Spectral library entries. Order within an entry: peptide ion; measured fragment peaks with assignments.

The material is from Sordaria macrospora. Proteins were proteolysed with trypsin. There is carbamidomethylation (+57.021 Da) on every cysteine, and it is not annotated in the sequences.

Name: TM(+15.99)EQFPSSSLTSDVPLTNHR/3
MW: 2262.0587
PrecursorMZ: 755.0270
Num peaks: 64
157.095 5
159.092 3
173.129 3 SL-CO internal
175.119 10 y1
183.149 2
185.092 9 b2-CH4SO
186.086 3
187.108 2
201.124 3 SL internal
214.053 11
218.150 2
249.091 10 b2
258.106 2 EQ internal
301.791 6
378.131 5 b3
444.244 2
476.248 3 y8^2
488.246 3
506.188 12 b4
527.268 5 y4
551.282 6
575.275 9
620.272 2
636.308 18
637.299 10
640.342 3 y5
650.345 3
653.259 15 b5
661.262 2
688.355 8
692.315 4
707.332 7
720.377 4 y6-NH3
737.404 100 y6
757.324 2
763.440 4
775.395 6
776.355 2
806.409 6
836.465 15 y7
839.388 3
854.413 2
855.396 4
888.487 4
935.490 4
936.495 26
951.490 6 y8
969.431 4
1006.481 12
1038.526 17 y9
1051.514 6
1066.486 3
1077.523 10
1116.588 2
1124.542 3
1139.582 14 y10
1140.565 11
1146.497 3
1200.567 3
1211.585 3
1325.627 7
1546.218 3
1611.795 4
1614.892 3
Confidence in the match: 99%

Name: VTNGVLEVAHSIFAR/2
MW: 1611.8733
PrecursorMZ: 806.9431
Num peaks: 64
120.081 3 immonium F
136.076 3
147.113 2
173.128 6 a2
175.119 5 y1
183.113 2 b2-H2O
201.123 6 b2
216.097 3 TN internal
243.141 4
246.156 3 y2
257.088 2
257.197 3
271.140 10 NGV internal
273.119 5 TNG internal
297.120 6
297.156 2 b3-H2O
327.167 5
342.203 2 VLE internal
343.134 4
344.193 4 a4
354.177 5 b4-H2O
355.161 6 b4-NH3
368.156 5
372.187 22 b4
393.224 7 y3
426.234 5
443.261 9 a5
450.235 2
453.245 5 b5-H2O
454.229 3 b5-NH3
468.245 3
471.255 7 b5
485.272 3
506.312 4 y4
567.316 2 b6-NH3
571.819 7 y10^2
593.339 15 y5
649.863 5 y12^2
678.350 3
695.371 2 b7-H2O
696.357 3 b7-NH3
704.395 2
706.885 10 y13^2
713.379 3 b7
730.398 28 y6
748.876 3
757.411 7 y14^2
757.868 10
775.433 3
784.415 2 y7-NH3
801.436 49 y7
900.504 37 y8
985.571 14
1011.538 3 y9-H2O
1029.547 58 y9
1030.538 3
1099.610 4
1107.572 3 b11
1124.616 3 y10-H2O
1142.630 100 y10
1241.701 10 y11
1298.724 13 y12
1412.766 10 y13
1594.863 10
Confidence in the match: 99%

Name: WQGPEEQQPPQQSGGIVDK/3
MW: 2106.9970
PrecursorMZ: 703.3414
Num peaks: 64
147.113 4 y1
159.092 6 immonium W
170.060 2
204.113 2
226.119 4 QP internal
227.102 4 PE internal
240.098 5 EQ-H2O internal
257.125 2 QQ internal
258.109 2 EQ internal
262.140 9 y2
284.124 2 GPE internal
298.118 4 b2-NH3
315.142 5 b2
323.172 5 QPP internal
351.130 2
354.177 2 QQP internal
356.145 3 PEE internal
361.208 5 y3
369.142 2
395.158 4
413.168 3 GPEE internal
451.230 3 QQPP internal
484.205 2 PEEQ internal
523.214 2
524.202 4
541.225 4
553.243 1
554.793 2
563.801 12
581.238 3 b5-NH3
588.337 5 y6
598.261 6 b5
612.261 2 PEEQQ internal
652.284 2
669.281 5
675.367 10 y7
709.296 2 b6-H2O
710.286 2 b6-NH3
727.304 8 b6
737.389 2
743.328 2
765.387 8
786.406 6 y8-NH3
803.428 6 y8
837.352 1 b7-H2O
838.340 4 b7-NH3
855.364 5 b7
864.459 7
872.393 3
882.430 2
914.470 4
915.456 3
931.499 2
949.378 2
965.410 2 b8-H2O
966.401 7 b8-NH3
979.484 11
983.421 9 b8
997.491 3
1011.517 2 y10-NH3
1028.539 31 y10
1108.567 2 y11-NH3
1125.588 100 y11
1235.632 2 y12-H2O
Confidence in the match: 99%

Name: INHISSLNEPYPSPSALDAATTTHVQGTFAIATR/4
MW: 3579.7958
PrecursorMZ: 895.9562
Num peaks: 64
256.130 5 PSA internal
261.123 7 PY internal
347.204 5 y3
365.193 16 b3
478.279 11 b4
484.241 6 PSALD internal
565.310 5 b5
583.214 6
652.345 7 b6
668.324 7
675.316 4
696.299 4
697.304 7
747.418 9 b7-H2O
765.427 8 b7
766.419 6
836.463 15 y8
879.466 16 b8
881.452 6
887.397 13
928.429 5
964.520 27 y9
973.504 5
988.440 6
990.463 5
991.489 10 b9-NH3
1008.512 63 b9
1056.553 4 y21-NH3^2
1059.487 4
1060.477 10
1063.594 20 y10
1066.545 8
1105.559 16 b10
1109.071 9
1113.515 7
1114.553 4
1148.593 8 y23-NH3^2
1149.064 5
1157.117 14
1158.571 10
1200.652 14 y11
1214.553 7
1223.586 6
1239.127 4
1251.601 10 b11-NH3
1268.633 40 b11
1293.670 4
1299.676 6
1301.696 6 y12
1361.608 6
1402.753 5 y13
1403.742 7
1503.794 6 y14
1504.787 9 y14 13C
1574.833 16 y15
1645.862 23 y16
1760.894 28 y17
1873.972 31 y18
1946.000 12
2032.038 23 y20
2129.090 62 y21
2129.111 95
2313.189 100 y23
2573.312 10 y25
Confidence in the match: 99%